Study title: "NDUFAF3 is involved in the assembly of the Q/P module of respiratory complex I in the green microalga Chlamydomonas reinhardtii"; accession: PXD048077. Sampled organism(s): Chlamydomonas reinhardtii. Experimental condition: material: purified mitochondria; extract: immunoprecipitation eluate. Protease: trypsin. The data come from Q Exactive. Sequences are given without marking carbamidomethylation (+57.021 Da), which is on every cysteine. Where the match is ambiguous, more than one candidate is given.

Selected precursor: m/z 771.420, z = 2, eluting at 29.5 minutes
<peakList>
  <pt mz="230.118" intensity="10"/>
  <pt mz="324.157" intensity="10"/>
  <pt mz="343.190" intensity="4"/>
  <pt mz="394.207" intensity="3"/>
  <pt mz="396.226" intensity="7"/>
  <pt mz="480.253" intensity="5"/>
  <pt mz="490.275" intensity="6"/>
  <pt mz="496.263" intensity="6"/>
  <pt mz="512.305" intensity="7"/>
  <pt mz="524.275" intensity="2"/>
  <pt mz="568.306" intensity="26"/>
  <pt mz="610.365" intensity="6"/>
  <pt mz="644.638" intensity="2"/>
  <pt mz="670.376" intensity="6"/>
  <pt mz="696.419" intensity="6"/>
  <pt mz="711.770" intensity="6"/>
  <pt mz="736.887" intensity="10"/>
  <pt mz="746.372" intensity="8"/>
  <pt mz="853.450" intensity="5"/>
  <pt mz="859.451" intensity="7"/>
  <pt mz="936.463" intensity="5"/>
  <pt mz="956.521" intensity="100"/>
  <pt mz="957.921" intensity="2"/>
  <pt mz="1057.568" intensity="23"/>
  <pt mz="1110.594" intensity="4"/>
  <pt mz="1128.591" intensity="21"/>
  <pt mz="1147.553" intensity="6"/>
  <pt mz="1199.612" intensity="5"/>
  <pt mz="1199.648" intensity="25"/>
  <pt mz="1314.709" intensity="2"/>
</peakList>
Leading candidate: TQLAATPLAADSNIR
Estimated confidence: 0.99
Chemical formula: C65H112N20O23; Monoisotopic mass: 1540.8209 Da; Cleavages seen: 7 of 14; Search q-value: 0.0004; Protein: Clp R domain-containing protein (CHLRE_11g467575v5, A0A2K3D7B7); Precursor neutral mass: 1540.825 Da; Residues the ladder does not order: T1-Q2, A9-R15
Fragment matches:
* 956.521 = y9
* 568.306 = b6-H2O
* 1199.648 = y12
* 1057.568 = y10
* 1128.591 = y11
* 230.118 = b2
* 746.372 = y7
* 859.451 = y8
* 396.226 = b4-H2O
* 1110.594 = y11-H2O